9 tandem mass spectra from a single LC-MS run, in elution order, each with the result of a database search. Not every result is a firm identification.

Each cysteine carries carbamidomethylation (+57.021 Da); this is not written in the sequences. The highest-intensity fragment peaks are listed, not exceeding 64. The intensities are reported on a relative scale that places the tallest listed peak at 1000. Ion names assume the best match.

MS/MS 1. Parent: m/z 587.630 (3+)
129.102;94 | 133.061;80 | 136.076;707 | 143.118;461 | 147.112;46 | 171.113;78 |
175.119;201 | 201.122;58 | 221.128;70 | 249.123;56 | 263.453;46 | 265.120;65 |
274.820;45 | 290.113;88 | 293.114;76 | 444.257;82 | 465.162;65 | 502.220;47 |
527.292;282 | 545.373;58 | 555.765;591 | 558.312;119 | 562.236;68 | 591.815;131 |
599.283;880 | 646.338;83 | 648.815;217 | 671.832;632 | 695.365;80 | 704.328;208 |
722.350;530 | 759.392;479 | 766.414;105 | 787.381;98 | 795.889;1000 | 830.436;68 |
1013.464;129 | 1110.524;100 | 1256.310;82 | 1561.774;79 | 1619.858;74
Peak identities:
- a(2), 143.118
- b(2), 171.113
- y(1), 175.119
- int FT-28, 221.128
- int FT, 249.123
- y(4), 444.257
- y(10)^2, 527.292
- y(11)^2, 591.815
- y(12)^2, 671.832
- y(13)^2, 722.350
- y(14)-17^2, 787.381
- y(14)^2, 795.889
First choice: AVFTCEAVGRPEPTAR (prob. 0.90)
Measured neutral mass: 1759.868 Da
Stretches of unproven order: A1-V2, A7-E12, P13-A15

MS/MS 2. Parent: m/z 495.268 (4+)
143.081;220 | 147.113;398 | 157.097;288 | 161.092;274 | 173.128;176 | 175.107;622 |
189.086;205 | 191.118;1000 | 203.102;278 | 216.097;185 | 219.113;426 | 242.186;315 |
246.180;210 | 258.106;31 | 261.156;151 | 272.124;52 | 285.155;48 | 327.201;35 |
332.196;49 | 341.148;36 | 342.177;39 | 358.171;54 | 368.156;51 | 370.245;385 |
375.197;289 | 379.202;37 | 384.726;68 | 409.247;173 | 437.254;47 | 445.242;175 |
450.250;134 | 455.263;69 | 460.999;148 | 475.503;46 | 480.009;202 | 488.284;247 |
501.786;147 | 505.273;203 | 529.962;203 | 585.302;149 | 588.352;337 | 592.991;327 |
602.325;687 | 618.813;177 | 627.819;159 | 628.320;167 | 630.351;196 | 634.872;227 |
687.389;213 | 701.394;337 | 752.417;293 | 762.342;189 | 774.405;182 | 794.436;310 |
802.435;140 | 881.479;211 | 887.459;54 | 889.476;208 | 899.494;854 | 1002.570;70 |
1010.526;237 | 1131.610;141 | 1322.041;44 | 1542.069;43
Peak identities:
- y(1), 147.113
- a(2), 175.107
- b(2), 203.102
- y(2), 246.180
- b(3)-18, 272.124
- int HET, 368.156
- int QLK, 370.245
- y(3), 409.247
- y(7)^2, 445.242
- y(8)^2, 501.786
- y(13)^3, 529.962
- y(10)^2, 630.351
- y(6), 752.417
- y(13)^2, 794.436
- y(7), 889.476
- y(8), 1002.570
- y(9), 1131.610
First choice: TTSTSQLKEIHETLYVK (prob. 0.99)
Measured neutral mass: 1977.043 Da
Stretches of unproven order: S3-T4, S5-L7, E12-L14

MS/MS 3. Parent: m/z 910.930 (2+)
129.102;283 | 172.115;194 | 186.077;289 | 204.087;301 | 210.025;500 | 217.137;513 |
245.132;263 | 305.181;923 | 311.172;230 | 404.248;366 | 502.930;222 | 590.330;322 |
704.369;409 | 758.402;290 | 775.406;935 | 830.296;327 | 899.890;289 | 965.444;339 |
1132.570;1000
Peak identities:
- y(1)-18, 129.102
- a(2), 217.137
- b(2), 245.132
- y(3), 305.181
- y(4), 404.248
- y(5), 590.330
- y(6), 704.369
- y(7), 775.406
- y(10), 1132.570
First choice: MLSNNEEDIANWVGTK (prob. 0.90)
Measured neutral mass: 1819.845 Da
Stretches of unproven order: M1-L2, S3-E6, E7-I9, G14-K16

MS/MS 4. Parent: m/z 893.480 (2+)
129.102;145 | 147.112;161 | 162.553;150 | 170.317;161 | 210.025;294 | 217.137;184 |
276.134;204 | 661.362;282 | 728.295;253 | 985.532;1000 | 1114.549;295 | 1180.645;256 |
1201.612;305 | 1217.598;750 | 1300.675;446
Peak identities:
- y(1)-18, 129.102
- y(1), 147.112
- a(2), 217.137
- y(6), 661.362
- y(9), 985.532
- y(11), 1201.612
- y(12), 1300.675
First choice: MLAGIVSEPNLSNAEIK (prob. 0.90)
Measured neutral mass: 1784.945 Da
Stretches of unproven order: M1-I5, S7-E8, P9-L11, S12-I16

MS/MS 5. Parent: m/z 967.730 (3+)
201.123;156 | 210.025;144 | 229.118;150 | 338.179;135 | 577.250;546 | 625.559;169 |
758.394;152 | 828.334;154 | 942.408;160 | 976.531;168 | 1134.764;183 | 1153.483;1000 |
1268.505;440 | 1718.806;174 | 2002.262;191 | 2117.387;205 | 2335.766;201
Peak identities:
- a(2), 201.123
- b(2), 229.118
- y(2), 338.179
- y(9)^2, 577.250
- y(7), 942.408
- y(9), 1153.483
- y(10), 1268.505
First choice: DISQDGTTYTYDLCDPNNTEMEYR (prob. 0.60)
Measured neutral mass: 2900.168 Da

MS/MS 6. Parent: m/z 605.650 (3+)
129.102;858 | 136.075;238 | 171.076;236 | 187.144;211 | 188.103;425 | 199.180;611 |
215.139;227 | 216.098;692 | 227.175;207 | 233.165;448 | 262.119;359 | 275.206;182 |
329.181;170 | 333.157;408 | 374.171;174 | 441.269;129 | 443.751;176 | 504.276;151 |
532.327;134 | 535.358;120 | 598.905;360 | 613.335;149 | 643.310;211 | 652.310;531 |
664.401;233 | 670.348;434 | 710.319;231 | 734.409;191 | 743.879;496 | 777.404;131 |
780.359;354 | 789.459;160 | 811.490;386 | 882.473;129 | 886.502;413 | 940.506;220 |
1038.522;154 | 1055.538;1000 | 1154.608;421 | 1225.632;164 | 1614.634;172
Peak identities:
- y(1)-18, 129.102
- a(2), 188.103
- b(2), 216.098
- y(2), 275.206
- b(3), 329.181
- int FNA, 333.157
- y(4), 535.358
- b(6)-18, 643.310
- y(5), 664.401
- y(11)^2, 670.348
- y(12)^2, 743.879
- y(7), 940.506
- y(8)-17, 1038.522
- y(8), 1055.538
- y(9), 1154.608
- y(10), 1225.632
First choice: NTLFNAVDEFEFIKK (prob. 0.99)
Measured neutral mass: 1813.928 Da
Stretches of unproven order: N1-T2, E9-F10, F12-I13

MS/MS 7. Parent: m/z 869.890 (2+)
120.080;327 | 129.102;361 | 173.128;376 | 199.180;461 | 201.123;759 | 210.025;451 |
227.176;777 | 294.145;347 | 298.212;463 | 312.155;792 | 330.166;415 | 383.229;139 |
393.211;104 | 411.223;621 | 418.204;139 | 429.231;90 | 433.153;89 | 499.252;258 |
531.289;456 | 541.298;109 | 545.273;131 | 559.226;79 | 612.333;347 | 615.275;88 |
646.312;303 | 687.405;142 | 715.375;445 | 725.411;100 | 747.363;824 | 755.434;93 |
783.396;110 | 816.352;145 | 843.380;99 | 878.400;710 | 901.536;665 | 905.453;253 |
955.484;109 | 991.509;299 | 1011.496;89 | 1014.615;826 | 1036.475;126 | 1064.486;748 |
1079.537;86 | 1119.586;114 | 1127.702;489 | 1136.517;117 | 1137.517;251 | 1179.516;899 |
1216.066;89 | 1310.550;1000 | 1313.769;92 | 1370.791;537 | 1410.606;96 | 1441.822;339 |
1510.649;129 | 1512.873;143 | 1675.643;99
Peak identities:
- a(2), 201.123
- b(3)-18, 312.155
- b(3), 330.166
- b(4)-18, 411.223
- y(3), 418.204
- b(4), 429.231
- int MDW, 433.153
- y(4), 531.289
- y(5), 646.312
- y(6), 747.363
- b(7)-18, 843.380
- y(7), 878.400
- y(8), 1064.486
- y(9), 1179.516
- y(10), 1310.550
- y(12), 1510.649
First choice: EVTVMDWMTDLNER (prob. 0.99)
Measured neutral mass: 1737.765 Da
Stretches of unproven order: E1-V2, N12-R14

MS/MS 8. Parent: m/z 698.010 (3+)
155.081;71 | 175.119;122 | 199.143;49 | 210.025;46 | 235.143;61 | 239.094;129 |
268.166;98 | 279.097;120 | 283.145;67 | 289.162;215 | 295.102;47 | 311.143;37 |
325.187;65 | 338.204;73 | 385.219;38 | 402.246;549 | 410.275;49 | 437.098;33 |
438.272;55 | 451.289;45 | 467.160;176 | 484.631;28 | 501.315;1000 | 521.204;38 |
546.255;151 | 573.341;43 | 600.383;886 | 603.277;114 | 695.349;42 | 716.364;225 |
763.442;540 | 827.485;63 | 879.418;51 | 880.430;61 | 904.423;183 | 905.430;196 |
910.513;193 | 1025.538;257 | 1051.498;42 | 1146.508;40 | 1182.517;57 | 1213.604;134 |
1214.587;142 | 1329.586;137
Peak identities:
- int PG, 155.081
- y(1), 175.119
- int VV, 199.143
- int PGI, 268.166
- b(2), 279.097
- y(2), 289.162
- int PGIG, 325.187
- y(3)-17, 385.219
- y(3), 402.246
- int PGIGI, 438.272
- int YGMD, 467.160
- y(4), 501.315
- b(5), 546.255
- y(5), 600.383
- b(6), 603.277
- b(7), 716.364
- y(6), 763.442
- b(8), 879.418
- y(7), 910.513
- y(8), 1025.538
- b(11), 1182.517
- y(10), 1213.604
- b(12), 1329.586
First choice: YDPGIGIYGMDFYVVLNR (prob. 0.99)
Measured neutral mass: 2091.008 Da
Stretches of unproven order: Y1-D2, P3-I5, G9-M10

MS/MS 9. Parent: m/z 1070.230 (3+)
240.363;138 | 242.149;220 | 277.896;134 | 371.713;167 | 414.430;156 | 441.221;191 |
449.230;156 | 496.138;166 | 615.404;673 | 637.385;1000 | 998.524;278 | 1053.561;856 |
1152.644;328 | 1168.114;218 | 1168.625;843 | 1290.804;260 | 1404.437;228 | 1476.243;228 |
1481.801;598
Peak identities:
- b(2), 242.149
- y(3), 441.221
- y(9), 1053.561
- y(10), 1152.644
- y(22)^2, 1168.114
- y(13), 1481.801
First choice: IQTTNNTTPADALTTAITDLVGELSLLEHR (prob. 0.60)
Measured neutral mass: 3207.668 Da

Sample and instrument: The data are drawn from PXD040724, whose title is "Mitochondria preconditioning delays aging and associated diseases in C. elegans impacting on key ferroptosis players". The sample originates from Caenorhabditis elegans. About 4000 worms per sample lysed with a TissueLyser II, in-solution tryptic digestion, micro-SPE clean-up, LC-MS/MS on a Q Exactive. Recorded for this sample: material: whole worms; extract: tryptic digest of worm lysate. Protease: trypsin. Acquisition instrument: Q Exactive.